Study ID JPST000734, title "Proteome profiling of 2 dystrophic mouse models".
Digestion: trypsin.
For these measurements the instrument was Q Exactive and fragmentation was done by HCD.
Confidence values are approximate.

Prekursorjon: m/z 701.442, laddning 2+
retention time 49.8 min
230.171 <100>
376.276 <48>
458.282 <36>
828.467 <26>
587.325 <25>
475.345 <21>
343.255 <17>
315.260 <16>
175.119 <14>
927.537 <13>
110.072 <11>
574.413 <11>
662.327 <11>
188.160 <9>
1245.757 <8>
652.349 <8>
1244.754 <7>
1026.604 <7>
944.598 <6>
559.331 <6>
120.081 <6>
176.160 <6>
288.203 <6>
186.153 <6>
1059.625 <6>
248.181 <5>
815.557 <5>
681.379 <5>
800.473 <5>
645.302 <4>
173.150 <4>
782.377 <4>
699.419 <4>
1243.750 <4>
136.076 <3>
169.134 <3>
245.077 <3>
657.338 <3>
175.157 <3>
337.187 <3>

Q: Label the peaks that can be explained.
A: 376.276 = y1, 475.345 = y2, 574.413 = y3, 815.557 = y5, 944.598 = y6, 1059.625 = y7, 343.255 = b1, 458.282 = b2, 587.325 = b3, 828.467 = b5, 927.537 = b6, 1026.604 = b7, 315.260 = a1, 559.331 = a3, 800.473 = a5, 245.077 = DE internal, 230.171 = intact tag

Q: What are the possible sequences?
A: [TMT6plex]-IDELQVVK[TMT6plex] 99%

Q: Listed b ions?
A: b1, b2, b3, b5, b6 and b7.

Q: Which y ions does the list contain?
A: y1, y2, y3, y5, y6 and y7.

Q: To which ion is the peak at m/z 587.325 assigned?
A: The peak at m/z 587.325 is the ion b3, which here means the first 3 residues (IDE), charge 1+.